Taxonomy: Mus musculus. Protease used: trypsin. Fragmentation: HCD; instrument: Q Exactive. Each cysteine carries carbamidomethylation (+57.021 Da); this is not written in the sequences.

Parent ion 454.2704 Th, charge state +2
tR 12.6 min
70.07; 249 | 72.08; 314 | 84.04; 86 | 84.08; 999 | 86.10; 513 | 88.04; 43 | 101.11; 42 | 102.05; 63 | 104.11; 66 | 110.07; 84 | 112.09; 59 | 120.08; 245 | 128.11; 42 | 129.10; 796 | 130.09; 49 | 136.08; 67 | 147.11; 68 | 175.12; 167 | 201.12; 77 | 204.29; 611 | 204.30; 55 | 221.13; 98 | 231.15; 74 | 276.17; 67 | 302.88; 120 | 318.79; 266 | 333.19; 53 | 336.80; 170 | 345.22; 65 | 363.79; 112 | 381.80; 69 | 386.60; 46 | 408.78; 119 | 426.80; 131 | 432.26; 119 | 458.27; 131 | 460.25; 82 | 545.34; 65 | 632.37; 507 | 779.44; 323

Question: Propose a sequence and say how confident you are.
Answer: KFSIVGTR (confidence 99%)

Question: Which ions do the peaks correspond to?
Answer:
mz,ion
175.12,y1
333.19,y3
432.26,y4
545.34,y5
779.44,y7
276.17,b2
632.37,b6
458.27,b4-H2O
101.11,a1
72.08,imm(V)
84.08,imm(K-NH3)
86.10,imm(L/I)
112.09,imm(R-NH3)
120.08,imm(F)

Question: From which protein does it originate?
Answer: Tropomodulin-1 (Tmod1, P49813), residues 228 to 235.

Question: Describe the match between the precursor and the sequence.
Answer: The theoretical value, m/z 454.2716, yields a relative error of -2.7 ppm.

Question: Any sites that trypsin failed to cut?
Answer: 1, namely after K1.

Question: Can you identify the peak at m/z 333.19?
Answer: m/z 333.19 represents y3, namely the last 3 residues (GTR), charge 1+.